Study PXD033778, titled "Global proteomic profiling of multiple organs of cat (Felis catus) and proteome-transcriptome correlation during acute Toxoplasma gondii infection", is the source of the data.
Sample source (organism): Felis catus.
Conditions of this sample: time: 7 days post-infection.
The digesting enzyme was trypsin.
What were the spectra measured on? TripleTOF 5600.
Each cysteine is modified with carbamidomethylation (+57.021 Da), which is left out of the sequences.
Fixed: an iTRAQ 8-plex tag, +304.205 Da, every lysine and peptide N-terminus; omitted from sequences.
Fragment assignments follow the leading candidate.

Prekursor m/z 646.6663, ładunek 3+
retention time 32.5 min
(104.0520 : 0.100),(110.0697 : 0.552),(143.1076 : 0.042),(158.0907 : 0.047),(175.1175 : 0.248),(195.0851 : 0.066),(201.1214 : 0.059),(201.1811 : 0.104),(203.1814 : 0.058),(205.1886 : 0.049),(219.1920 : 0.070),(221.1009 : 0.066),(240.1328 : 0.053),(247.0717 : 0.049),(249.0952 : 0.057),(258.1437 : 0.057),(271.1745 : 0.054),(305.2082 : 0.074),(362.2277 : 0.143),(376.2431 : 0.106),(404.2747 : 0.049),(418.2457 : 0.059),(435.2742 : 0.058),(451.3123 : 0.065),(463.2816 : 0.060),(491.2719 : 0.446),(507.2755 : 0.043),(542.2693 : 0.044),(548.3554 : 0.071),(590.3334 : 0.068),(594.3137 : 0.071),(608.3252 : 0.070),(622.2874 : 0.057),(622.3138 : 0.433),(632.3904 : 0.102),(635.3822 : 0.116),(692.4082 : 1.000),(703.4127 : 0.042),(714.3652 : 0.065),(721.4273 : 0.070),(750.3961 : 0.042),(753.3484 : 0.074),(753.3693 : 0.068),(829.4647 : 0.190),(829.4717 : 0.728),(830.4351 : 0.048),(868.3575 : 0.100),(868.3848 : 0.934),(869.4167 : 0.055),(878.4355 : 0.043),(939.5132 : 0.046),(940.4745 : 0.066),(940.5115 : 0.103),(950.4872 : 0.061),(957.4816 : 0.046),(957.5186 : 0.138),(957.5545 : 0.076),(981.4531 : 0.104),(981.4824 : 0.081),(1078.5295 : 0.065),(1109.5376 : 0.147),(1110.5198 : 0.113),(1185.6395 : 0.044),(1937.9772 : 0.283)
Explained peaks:
104.0520: immonium M
110.0697: immonium H
158.0907: y1-NH3
175.1175: y1
195.0851: HG internal
201.1214: SL internal
240.1328: GSL-H2O internal
247.0717: MD internal
258.1437: GSL internal
271.1745: y2-NH3
362.2277: b1
418.2457: y3-NH3
435.2742: y3
463.2816: a2
491.2719: b2
548.3554: y4
594.3137: a3
622.3138: b3
635.3822: y5
692.4082: y6
753.3484: b4
829.4647: y7
868.3848: b5
939.5132: y8-H2O
940.5115: y8-NH3
957.5186: y8
981.4824: b6
1109.5376: b7
1185.6395: y10
1937.9772: precursor
Best hit: GEMMDLQHGSLFLR (prob. 99%)
Monoisotopic mass: 1936.9806 Da; Intensity explained: 66%; Bond coverage: 12 of 13; Protein: L-lactate dehydrogenase (LDHA, A0ABI7YCM0); Location: 89-102; Precursor neutral mass: 1936.977 Da